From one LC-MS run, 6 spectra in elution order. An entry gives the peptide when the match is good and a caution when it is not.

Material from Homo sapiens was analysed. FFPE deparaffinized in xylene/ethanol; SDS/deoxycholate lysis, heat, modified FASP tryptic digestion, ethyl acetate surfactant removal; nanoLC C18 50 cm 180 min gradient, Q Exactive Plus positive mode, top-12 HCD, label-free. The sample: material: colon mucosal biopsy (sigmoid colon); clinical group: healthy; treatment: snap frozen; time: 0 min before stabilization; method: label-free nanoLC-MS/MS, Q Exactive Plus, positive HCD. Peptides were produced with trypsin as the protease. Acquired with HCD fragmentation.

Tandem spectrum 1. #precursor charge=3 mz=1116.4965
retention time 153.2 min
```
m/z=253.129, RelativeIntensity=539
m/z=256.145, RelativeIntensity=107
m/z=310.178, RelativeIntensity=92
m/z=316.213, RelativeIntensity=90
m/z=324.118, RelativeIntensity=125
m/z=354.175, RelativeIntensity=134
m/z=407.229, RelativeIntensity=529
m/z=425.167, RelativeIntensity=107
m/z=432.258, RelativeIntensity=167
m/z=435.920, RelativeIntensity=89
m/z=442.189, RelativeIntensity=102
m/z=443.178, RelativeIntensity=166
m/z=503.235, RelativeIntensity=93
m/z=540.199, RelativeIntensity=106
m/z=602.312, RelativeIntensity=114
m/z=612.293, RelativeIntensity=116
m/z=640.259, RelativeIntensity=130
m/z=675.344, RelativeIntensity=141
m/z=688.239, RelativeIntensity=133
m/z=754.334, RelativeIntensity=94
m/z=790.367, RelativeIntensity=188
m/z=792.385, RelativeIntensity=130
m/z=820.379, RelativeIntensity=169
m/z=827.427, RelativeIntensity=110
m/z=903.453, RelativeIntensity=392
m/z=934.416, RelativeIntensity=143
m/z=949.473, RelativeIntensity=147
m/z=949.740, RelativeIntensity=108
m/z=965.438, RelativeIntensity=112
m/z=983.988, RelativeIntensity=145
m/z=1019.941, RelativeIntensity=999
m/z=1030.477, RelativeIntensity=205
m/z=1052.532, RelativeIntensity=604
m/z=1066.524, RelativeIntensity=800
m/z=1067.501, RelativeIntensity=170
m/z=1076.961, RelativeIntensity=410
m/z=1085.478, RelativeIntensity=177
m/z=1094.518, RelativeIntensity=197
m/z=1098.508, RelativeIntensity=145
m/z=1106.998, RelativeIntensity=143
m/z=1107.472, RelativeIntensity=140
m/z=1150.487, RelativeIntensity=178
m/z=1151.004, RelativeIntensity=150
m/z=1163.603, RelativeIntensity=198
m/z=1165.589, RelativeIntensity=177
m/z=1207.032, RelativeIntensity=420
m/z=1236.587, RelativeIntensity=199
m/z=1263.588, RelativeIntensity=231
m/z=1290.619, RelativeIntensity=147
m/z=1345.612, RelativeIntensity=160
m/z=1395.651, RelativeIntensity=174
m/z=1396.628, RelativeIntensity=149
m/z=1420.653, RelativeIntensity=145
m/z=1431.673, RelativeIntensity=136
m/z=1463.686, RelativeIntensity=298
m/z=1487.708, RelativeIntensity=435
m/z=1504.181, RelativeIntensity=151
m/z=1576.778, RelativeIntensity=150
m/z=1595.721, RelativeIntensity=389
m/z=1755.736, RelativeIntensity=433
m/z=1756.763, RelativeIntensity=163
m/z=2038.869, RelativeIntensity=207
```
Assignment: NPETDTYILFNPWC[+57.0215]EDDAVYLDNEKER as its M+1 isotope - 65%; alternatively N[+0.9840]PETDTYILFNPWC[+57.0215]EDDAVYLDNEKER - 20%
Precursor neutral mass: 3346.468 Da (M+1 peak)
What each peak is (top candidate): {"y16^2+": 1019.941, "y8": 1066.524, "y14": 1755.736, "y19^2+": 1207.032, "y17^2+": 1076.961, "y7": 903.453, "y13": 1595.721, "y20^2+": 1263.588, "y16": 2038.869, "b9-NH3": 1030.477, "y6": 790.367, "y18^2+": 1150.487, "y9": 1165.589, "y22^2+": 1395.651, "y3": 432.258, "internal PETD": 443.178, "b11-H2O": 1290.619, "b8": 934.416, "y5": 675.344, "internal PWC[+57.0215]ED": 688.239, "b6-H2O": 640.259, "b3-NH3": 324.118, "b4-NH3": 425.167, "b5-NH3": 540.199, "b4": 442.189}

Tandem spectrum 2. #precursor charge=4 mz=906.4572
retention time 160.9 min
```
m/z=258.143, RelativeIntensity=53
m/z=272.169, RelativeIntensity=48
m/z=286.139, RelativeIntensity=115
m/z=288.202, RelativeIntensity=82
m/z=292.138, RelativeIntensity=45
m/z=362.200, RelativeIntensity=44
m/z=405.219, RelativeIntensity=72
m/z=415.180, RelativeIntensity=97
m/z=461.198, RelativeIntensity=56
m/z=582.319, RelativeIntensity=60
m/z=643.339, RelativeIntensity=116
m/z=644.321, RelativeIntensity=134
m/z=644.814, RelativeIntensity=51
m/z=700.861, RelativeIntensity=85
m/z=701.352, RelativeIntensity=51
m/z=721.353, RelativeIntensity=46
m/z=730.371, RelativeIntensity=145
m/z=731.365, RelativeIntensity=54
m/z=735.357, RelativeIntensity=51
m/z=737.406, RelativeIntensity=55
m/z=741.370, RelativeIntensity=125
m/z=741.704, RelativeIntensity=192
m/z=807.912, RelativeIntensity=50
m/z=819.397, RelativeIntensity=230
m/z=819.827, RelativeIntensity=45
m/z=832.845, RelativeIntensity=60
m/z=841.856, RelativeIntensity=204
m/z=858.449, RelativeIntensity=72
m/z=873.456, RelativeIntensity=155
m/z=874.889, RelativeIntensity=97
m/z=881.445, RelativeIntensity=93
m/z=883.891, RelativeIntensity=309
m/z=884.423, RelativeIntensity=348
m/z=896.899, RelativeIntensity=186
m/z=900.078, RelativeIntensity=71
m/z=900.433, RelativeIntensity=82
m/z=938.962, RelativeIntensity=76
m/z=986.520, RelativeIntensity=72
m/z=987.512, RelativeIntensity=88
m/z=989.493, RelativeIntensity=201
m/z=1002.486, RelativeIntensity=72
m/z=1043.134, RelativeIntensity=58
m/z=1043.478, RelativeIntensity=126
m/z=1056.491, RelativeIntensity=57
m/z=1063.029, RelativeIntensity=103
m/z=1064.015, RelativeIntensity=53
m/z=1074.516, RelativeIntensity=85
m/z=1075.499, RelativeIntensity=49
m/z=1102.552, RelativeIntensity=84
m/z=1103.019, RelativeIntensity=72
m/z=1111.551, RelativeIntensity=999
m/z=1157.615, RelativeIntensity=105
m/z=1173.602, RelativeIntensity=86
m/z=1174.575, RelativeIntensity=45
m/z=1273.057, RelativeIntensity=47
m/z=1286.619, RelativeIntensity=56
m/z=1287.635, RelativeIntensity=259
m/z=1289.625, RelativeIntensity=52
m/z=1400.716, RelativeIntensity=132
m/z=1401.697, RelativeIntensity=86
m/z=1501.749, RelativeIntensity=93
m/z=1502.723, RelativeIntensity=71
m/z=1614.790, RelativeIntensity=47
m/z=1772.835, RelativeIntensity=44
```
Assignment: DGIEPGHIPGTVNIPFTDFLSQEGLEKSPEEIR as its M+1 isotope - 90%
Monoisotopic mass: 3620.7999 Da; Explained intensity: 58%; Precursor neutral mass: 3621.800 Da (M+1 peak)
What each peak is: {"y19^2+": 1111.551, "b13": 1287.635, "b8": 819.397, "y17^2+": 989.493, "y19^3+ M+1": 741.704, "b17^2+": 873.456, "y6": 730.371, "b13^2+": 644.321, "b14": 1400.716, "y19^3+": 741.370, "y5": 643.339, "b3": 286.139, "y10": 1157.615, "y18^2+": 1063.029, "b4": 415.180, "y15^2+": 881.445, "y13": 1501.749, "y8": 987.512, "b12": 1173.602, "b11": 1074.516, "b14^2+": 700.861, "y19-H2O^2+": 1102.552, "y2": 288.202, "y16^2+": 938.962, "y19-NH3^2+": 1103.019, "a3": 258.143, "y14^2+": 807.912, "internal PFTDFL": 721.353, "internal PGH": 292.138}

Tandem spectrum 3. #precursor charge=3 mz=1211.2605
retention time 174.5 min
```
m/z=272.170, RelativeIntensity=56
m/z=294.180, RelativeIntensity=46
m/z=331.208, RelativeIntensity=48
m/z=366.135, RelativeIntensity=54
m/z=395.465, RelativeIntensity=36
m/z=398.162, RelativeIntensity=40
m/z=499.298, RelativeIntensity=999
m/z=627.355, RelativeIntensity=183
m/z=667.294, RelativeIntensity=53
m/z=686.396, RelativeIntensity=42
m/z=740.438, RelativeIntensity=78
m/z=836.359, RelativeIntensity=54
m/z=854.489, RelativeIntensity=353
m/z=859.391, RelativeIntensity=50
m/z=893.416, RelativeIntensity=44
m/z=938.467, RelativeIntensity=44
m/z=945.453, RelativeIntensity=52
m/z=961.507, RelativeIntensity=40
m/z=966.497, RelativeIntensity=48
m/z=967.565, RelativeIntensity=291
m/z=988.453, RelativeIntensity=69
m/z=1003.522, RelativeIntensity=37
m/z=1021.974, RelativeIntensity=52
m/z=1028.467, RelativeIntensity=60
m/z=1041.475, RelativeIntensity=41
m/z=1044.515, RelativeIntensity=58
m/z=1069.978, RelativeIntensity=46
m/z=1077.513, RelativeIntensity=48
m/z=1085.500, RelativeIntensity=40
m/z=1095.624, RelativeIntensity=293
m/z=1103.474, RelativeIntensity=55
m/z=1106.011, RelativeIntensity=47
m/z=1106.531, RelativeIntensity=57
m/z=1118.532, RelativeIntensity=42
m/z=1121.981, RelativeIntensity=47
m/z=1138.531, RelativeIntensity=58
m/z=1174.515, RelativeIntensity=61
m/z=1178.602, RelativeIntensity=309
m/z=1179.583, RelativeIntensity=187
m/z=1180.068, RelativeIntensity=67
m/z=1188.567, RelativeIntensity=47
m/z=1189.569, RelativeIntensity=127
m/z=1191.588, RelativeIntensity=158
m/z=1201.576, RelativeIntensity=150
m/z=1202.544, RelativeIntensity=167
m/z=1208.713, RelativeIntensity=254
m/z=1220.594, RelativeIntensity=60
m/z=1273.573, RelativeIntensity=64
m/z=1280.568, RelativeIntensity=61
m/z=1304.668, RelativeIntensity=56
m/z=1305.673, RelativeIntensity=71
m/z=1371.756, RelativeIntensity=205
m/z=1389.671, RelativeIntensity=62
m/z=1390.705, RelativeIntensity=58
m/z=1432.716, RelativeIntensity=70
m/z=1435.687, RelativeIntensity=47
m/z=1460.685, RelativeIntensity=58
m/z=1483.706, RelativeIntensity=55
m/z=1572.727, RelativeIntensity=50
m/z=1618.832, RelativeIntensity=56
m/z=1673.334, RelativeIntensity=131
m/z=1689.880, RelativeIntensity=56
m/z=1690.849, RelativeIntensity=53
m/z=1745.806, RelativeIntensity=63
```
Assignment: NGNPNGEGLPHWPLFDQEEQYLQLNLQPAVGR as its M+1 isotope - 85%
Monoisotopic mass: 3629.7651 Da; Explained intensity: 50%; Precursor neutral mass: 3630.760 Da (M+1 peak)
What each peak is: {"y5": 499.298, "y8": 854.489, "y10": 1095.624, "y9": 967.565, "y11": 1208.713, "y12": 1371.756, "y6": 627.355, "y29^2+": 1673.334, "y7": 740.438, "b12": 1273.573, "b16": 1745.806, "b14": 1483.706, "b9-NH3": 836.359, "b4-NH3": 366.135, "y3": 331.208, "b20-NH3^2+": 1121.981, "y12^2+": 686.396}

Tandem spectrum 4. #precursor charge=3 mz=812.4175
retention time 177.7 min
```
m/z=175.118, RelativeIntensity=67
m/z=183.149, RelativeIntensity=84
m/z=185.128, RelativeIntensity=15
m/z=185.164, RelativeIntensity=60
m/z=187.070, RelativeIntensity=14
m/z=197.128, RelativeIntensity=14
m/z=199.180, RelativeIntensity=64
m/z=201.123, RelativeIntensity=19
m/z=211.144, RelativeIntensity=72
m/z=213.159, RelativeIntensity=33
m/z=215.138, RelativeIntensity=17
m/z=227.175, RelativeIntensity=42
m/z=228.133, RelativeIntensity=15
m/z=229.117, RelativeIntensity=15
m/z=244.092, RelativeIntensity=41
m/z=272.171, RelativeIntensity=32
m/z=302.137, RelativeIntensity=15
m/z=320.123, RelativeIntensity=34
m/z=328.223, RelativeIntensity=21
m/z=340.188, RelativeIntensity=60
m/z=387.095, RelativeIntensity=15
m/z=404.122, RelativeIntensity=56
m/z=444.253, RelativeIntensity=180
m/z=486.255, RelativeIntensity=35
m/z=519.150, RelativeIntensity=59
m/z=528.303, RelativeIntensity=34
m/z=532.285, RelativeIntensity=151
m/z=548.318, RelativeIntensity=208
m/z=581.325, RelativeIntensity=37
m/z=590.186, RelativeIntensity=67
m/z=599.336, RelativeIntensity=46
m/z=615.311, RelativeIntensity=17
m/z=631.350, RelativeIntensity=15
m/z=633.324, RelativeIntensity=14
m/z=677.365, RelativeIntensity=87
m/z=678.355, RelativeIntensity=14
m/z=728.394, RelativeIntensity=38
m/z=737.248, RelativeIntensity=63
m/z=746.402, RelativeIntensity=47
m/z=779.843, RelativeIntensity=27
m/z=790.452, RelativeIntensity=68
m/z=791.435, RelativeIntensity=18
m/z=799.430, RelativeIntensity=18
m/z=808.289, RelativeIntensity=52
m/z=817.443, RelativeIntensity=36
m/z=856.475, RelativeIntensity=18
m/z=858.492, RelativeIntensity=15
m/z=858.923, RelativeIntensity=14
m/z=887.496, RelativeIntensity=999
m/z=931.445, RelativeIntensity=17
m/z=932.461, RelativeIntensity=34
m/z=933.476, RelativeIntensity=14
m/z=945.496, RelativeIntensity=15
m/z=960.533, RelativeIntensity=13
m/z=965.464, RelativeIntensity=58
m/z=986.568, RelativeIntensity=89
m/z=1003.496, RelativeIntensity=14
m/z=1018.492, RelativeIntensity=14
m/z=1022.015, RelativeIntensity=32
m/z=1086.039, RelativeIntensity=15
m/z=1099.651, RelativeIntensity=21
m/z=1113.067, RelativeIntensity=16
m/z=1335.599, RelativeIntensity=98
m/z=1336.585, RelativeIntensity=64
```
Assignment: LLTAEAFADC[+57.0215]QDLVPLEPYLR as its M+1 isotope - 90%
Monoisotopic mass: 2433.2250 Da; Explained intensity: 76%; Precursor neutral mass: 2434.231 Da (M+1 peak)
What each peak is: {"y7": 887.496, "y4": 548.318, "y7^2+": 444.253, "b12": 1335.599, "y8": 986.568, "y5": 677.365, "internal PL-CO": 183.149, "internal PL": 211.144, "y6": 790.452, "y1": 175.118, "a2": 199.180, "internal PLE": 340.188, "internal LV-CO": 185.164, "internal DC[+57.0215]QD": 519.150, "internal DC[+57.0215]Q": 404.122, "b7": 746.402, "b6": 599.336, "b2": 227.175, "internal QD": 244.092, "b7-H2O": 728.394, "b6-H2O": 581.325, "b8": 817.443, "b9": 932.461, "b5": 528.303, "internal LV": 213.159, "b3": 328.223, "y9": 1099.651, "internal DL-CO": 201.123, "b8-H2O": 799.430, "internal LT": 215.138, "internal TAE": 302.137, "internal DL": 229.117, "y17^2+": 1018.492, "internal VP": 197.128, "internal AD": 187.070}

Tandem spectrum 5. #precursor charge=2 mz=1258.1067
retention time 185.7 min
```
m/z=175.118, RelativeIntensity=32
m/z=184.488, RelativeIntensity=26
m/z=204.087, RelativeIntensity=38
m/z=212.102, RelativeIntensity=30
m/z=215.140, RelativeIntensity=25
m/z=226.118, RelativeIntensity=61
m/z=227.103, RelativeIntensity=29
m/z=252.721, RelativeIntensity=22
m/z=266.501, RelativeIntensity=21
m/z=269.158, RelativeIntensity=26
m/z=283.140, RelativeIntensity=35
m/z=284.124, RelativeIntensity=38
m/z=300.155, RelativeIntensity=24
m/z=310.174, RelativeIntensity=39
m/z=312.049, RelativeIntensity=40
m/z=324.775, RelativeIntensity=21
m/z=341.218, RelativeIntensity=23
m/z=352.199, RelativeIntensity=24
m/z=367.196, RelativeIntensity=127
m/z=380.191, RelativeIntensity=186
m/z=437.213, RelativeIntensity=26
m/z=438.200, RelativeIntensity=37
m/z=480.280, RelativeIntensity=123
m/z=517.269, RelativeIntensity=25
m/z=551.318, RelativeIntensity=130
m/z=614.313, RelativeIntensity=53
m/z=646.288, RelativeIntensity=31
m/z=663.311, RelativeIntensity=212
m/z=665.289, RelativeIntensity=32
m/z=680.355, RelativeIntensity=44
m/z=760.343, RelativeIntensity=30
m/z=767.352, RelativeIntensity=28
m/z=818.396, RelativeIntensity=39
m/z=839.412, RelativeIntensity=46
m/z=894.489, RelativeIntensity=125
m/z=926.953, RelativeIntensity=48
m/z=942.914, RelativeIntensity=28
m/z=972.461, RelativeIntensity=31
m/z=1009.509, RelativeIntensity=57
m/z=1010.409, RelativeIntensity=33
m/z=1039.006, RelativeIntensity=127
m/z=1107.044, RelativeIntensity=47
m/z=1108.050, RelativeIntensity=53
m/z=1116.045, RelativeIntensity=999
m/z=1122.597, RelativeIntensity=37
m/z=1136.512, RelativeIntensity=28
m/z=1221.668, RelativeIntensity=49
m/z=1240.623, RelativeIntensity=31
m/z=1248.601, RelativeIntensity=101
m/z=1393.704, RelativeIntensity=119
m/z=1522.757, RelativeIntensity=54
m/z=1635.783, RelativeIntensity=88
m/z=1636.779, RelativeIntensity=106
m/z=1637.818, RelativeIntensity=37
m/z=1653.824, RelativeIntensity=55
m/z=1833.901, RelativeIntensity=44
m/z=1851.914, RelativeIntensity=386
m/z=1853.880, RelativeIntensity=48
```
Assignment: GPEPGPQPTMEGDVLDTLEALGYK as its M+1 isotope - 90%
Monoisotopic mass: 2513.1996 Da; Explained intensity: 80%; Precursor neutral mass: 2514.199 Da (M+1 peak)
What each peak is: {"y21^2+": 1116.045, "y17": 1851.914, "b7": 663.311, "internal PGPQ": 380.191, "y5": 551.318, "y19^2+": 1039.006, "y3": 367.196, "y8": 894.489, "y4": 480.280, "y13": 1393.704, "y15-NH3": 1636.779, "p-H2O^2+": 1248.601, "y15-H2O": 1635.783, "internal PQ": 226.118, "y9": 1009.509, "y15": 1653.824, "y14": 1522.757, "y11": 1221.668, "y21-H2O^2+": 1107.044, "y6": 680.355, "y17-H2O": 1833.901, "y15-H2O^2+": 818.396, "y2": 310.174, "b3": 284.124, "b5": 438.200, "y10": 1122.597, "internal GPQ": 283.140, "b7-NH3": 646.288, "internal PE": 227.103, "internal TL": 215.140}

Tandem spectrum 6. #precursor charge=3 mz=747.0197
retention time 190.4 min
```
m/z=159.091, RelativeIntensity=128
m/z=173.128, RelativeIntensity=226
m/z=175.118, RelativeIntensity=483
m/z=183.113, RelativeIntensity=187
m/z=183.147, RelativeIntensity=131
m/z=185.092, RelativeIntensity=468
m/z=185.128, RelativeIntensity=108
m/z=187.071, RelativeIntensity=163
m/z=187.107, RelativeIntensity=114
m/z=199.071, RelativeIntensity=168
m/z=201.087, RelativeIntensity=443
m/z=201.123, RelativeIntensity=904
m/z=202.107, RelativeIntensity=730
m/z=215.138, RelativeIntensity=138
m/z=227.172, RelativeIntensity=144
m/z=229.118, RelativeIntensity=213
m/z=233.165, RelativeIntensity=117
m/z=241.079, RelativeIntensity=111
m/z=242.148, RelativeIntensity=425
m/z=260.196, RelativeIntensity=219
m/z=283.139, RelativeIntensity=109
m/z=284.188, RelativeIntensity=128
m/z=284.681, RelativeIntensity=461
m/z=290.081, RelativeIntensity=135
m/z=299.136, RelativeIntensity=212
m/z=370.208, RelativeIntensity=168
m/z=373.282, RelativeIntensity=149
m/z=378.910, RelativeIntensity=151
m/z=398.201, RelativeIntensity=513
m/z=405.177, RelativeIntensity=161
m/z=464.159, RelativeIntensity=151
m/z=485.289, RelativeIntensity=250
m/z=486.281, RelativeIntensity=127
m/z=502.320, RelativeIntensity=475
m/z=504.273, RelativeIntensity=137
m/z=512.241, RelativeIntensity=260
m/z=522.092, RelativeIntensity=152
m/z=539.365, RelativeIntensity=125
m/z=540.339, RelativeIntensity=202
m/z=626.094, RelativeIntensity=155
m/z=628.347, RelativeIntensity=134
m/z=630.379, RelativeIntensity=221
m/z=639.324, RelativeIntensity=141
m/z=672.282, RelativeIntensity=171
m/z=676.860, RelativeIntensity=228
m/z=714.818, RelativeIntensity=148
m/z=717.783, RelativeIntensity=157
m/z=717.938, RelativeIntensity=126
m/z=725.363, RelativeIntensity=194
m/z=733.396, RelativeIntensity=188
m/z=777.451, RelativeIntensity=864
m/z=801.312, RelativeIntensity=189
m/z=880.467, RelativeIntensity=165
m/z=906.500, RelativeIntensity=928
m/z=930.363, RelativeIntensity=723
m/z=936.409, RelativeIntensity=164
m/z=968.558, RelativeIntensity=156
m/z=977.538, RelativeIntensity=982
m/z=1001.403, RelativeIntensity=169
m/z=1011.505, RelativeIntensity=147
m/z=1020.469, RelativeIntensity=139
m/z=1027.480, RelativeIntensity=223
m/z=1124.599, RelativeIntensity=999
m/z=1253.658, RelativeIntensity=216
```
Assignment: [+43.0058]-AAPSGGVNC[+57.0215]EEFAEFQELLK - 99%
Monoisotopic mass: 2238.0263 Da; Error: +4.9 ppm; Explained intensity: 37%; Precursor neutral mass: 2238.037 Da
What each peak is: {"y9": 1124.599, "y8": 977.538, "y7": 906.500, "y6": 777.451, "internal PSGGV": 398.201, "y4": 502.320, "y4-NH3": 485.289, "y18^2+": 1027.480, "y5": 630.379, "y2": 260.196, "y10": 1253.658, "internal PSGG": 299.136, "internal EFQ": 405.177, "y3": 373.282, "b3": 283.139}